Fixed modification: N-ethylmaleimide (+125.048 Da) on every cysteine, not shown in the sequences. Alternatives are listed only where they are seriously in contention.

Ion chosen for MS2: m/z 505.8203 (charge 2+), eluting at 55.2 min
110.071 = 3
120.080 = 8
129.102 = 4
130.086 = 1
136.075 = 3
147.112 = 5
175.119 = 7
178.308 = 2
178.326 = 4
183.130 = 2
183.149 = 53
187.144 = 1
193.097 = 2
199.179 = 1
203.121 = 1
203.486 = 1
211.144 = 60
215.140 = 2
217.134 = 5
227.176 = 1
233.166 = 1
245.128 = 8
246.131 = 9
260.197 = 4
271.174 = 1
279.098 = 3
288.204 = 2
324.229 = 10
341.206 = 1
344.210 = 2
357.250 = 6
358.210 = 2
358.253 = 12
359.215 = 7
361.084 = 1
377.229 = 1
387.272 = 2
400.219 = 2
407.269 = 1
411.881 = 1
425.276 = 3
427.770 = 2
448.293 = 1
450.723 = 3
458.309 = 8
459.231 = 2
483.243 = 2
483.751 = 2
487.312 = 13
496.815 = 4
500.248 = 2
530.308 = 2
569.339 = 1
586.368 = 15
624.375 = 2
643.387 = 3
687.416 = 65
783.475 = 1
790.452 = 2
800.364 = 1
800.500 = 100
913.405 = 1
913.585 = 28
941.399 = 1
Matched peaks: y1 at 175.12; y2 at 288.20; y3 at 387.27; y4 at 458.31; y5 at 586.37; y6 at 687.42; y6^2 at 344.21; y7 at 800.50; y8 at 913.59; b2 at 211.14; b3 at 324.23; b4 at 425.28; b6 at 624.38; y2-NH3 at 271.17; y5-NH3 at 569.34; y7-NH3 at 783.48; y8-H2O^2 at 448.29; b4-H2O at 407.27; a2 at 183.15; parent-H2O^2 at 496.82; int. IT-CO at 187.14; int. LI-CO at 199.18; int. IT at 215.14; int. LI at 227.18; int. TQAV at 400.22
Leading candidate: PLITQAVIR
Posterior probability: 0.99
Not ruled out: none
Precursor error: -2.3 ppm | Share of listed intensity explained: 73% | Bonds covered: 8 of 8 | Neutral mass: 1009.626 Da | Order taken from the database: none

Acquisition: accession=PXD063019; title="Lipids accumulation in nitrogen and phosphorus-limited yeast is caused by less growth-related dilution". Species listed for the study: Yarrowia lipolytica and Rhodotorula toruloides. The proteins underwent trypsin digestion. Peptides were fragmented with HCD.